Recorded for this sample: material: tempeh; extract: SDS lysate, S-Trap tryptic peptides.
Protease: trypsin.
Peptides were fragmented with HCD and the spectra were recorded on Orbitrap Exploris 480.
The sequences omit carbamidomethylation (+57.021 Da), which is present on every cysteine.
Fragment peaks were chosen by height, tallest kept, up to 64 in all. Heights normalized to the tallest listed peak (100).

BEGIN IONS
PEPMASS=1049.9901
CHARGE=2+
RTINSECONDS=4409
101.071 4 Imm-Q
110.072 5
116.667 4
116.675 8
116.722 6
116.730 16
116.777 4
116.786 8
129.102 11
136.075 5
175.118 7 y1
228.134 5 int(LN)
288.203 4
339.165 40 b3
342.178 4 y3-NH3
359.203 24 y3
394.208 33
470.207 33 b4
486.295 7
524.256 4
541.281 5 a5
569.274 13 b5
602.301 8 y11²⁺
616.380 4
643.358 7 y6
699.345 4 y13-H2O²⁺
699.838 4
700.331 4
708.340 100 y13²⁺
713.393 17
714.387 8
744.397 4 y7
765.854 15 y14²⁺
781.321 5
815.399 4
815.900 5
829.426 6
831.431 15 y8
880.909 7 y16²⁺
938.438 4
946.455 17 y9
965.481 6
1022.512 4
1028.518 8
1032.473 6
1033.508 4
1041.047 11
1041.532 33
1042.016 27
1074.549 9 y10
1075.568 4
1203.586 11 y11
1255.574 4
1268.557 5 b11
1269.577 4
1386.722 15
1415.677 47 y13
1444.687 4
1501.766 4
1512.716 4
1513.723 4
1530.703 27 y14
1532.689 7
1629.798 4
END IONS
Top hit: [Gln->pyro-Glu]-QLNMVDPDEKDSTGNLPSR (confident, 99%)
Modifications: cyclisation to pyroglutamate on the N-terminus
Bond coverage: 12 of 18
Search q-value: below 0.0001